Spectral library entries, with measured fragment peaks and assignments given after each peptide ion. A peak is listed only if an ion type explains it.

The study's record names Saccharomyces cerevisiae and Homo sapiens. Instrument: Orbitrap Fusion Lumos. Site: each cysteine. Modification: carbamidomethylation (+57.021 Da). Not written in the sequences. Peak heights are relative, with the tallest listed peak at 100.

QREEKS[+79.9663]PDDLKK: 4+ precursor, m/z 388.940
130.087	30 y1-NH3
147.113	45 y1
194.650	93 y3++
213.088	14 internal PD
257.198	16 y2-H2O
258.182	14 y2-NH3
268.141	23 b2-NH3
275.209	54 y2
328.115	40 internal PDD
358.204	24 y6++
392.715	13 y7-H3PO4++
397.184	13 b3-NH3
414.210	13 b3
503.320	21 y4
525.239	13 b4-H2O
526.229	34 b4-NH3
543.254	29 b4
618.347	19 y5
653.338	13 b5-H2O
654.322	100 b5-NH3
671.349	38 b5
Match confidence: 99%